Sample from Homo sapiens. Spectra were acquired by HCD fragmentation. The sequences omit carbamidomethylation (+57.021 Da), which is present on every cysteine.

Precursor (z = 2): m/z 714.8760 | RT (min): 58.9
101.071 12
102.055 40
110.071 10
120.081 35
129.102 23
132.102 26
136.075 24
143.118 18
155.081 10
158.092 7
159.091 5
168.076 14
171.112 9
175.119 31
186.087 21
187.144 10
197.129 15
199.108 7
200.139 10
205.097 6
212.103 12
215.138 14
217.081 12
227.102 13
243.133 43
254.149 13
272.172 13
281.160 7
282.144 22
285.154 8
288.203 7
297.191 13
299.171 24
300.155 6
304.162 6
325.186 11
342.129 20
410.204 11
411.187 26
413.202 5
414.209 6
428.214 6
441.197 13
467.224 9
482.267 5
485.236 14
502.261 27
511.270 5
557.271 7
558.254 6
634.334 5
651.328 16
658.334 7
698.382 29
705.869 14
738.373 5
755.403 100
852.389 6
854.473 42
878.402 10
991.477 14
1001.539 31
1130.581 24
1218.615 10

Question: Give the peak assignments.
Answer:
175.119  y(1)
304.162  y(2)
502.261  y(4)
698.382  y(6)
755.403  y(7)
854.473  y(8)
1001.539  y(9)
1130.581  y(10)
186.087  b(2)
299.171  b(3)
428.214  b(4)
485.236  y(4)-NH3
738.373  y(7)-NH3
168.076  b(2)-H2O
281.160  b(3)-H2O
282.144  b(3)-NH3
410.204  b(4)-H2O
411.187  b(4)-NH3
557.271  b(5)-H2O
558.254  b(5)-NH3
101.071  a(1)
158.092  a(2)
705.869  prec-H2O 2+
143.118  internal GL-CO
155.081  internal GP
171.112  internal GL
197.129  internal PV
199.108  internal PT
215.138  internal LE-CO
243.133  internal LE
254.149  internal VGP
300.155  internal GLE
102.055  imm(E)
120.081  imm(F)

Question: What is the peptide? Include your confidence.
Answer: QGLEFVGPVPTER
Confidence: firm

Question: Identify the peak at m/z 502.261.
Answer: The ion observed at m/z 502.261 is y(4). It represents the last 4 residues (PTER), charge 1+.

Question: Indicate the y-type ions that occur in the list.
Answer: y1, y2, y4, y6, y7, y8, y9 and y10.

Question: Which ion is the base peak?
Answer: The peak at m/z 755.403 belongs to y(7), i.e. the last 7 residues (GPVPTER), charge 1+.

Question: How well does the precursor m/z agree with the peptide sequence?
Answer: Since the calculated m/z is 714.8777, the error works out to -2.4 ppm.